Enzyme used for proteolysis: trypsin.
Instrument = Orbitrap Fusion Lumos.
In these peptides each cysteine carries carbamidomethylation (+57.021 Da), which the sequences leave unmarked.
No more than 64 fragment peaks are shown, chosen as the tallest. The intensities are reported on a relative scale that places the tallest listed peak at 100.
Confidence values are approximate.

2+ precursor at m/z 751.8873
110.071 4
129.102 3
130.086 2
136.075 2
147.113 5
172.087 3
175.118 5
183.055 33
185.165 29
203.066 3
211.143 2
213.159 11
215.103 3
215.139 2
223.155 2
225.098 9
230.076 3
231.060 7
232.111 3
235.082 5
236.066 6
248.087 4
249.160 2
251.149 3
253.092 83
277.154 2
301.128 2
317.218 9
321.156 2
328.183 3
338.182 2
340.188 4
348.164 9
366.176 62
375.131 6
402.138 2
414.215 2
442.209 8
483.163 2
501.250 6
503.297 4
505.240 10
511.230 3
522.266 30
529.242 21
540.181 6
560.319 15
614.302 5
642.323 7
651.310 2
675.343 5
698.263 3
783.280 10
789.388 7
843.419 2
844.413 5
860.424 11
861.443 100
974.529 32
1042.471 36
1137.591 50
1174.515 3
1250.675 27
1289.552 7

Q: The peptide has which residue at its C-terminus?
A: R, that is, arginine.

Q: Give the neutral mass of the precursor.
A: 1501.760 Da, which is the difference m/z − 1.00728 multiplied by 2.

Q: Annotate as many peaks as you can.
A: 175.12 is y1 +R, 338.18 is y2 +Y, 522.27 is y4 +PS, 651.31 is y5 +E, 861.44 is y7 +PL, 974.53 is y8 +L, 1137.59 is y9 +Y, 1250.68 is y10 +L, 253.09 is b2 +DH, 366.18 is b3 +L, 529.24 is b4 +Y, 642.32 is b5 +L, 321.16 is y2-NH3, 505.24 is y4-NH3, 844.41 is y7-NH3, 235.08 is b2-H2O, 348.16 is b3-H2O, 511.23 is b4-H2O, 225.10 is a2, 211.14 is LP internal, 223.16 is HL-CO internal, 249.16 is LY-CO internal, 251.15 is HL internal, 277.15 is LY internal, 340.19 is PLE internal, 414.22 is HLY internal, 110.07 is imm H, 136.08 is imm Y

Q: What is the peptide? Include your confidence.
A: DHLYLPLEPSYR - firm

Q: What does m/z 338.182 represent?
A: The ion observed at m/z 338.182 is y2. It represents the last 2 residues (YR), charge 1+.

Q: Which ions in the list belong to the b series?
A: b2, b3, b4 and b5.

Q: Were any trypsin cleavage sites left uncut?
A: The peptide contains none.

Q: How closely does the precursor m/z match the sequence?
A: Since the calculated m/z is 751.8855, the error works out to +2.3 ppm.